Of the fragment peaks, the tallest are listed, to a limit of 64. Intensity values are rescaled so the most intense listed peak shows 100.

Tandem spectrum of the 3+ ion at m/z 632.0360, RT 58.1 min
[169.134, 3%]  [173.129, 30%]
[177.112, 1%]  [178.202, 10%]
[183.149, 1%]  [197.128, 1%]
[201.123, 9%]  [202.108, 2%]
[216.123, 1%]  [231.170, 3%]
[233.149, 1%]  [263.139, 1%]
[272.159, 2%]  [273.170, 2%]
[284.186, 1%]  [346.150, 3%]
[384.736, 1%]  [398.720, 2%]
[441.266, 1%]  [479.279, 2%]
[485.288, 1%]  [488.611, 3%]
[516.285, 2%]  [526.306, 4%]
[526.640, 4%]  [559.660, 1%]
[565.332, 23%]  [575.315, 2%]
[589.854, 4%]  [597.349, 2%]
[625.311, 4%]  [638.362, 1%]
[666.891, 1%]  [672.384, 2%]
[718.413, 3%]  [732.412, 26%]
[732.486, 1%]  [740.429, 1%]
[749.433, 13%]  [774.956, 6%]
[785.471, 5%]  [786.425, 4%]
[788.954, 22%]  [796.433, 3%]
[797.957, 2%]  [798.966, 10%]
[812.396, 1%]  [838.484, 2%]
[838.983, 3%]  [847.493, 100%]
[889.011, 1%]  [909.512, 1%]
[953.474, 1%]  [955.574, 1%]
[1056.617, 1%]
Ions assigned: {"y2": 231.170, "y5": 516.285, "y6": 672.384, "y7": 785.471, "y9": 955.574, "y10": 1056.617, "y14^2": 749.433, "y15^2": 798.966, "y16^2": 847.493, "y16^3": 565.332, "b2": 201.123, "b8": 838.484, "b17^2": 889.011, "y8-17^2": 441.266, "y14-18^2": 740.429, "y16-17^2": 838.983, "a2": 173.129, "VP-28 internal": 169.134, "VP internal": 197.128, "TGI internal": 272.159, "PVGRVE internal": 638.362}
Peptide call: TVPVGRVETGIIRPGMLV (confidence 0.99)
Elemental formula: C84H148N24O23S; Precursor mass error: -0.4 ppm; Explained intensity: 63%; Backbone bonds with an ion: 10 of 17

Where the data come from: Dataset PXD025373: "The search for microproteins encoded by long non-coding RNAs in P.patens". The analysed material came from Physcomitrium patens. Sample conditions: material: gametophore; extract: endogenous peptides. Keep in mind that nobody digested this sample with a protease before measuring it. Acquisition: HCD on Q Exactive HF.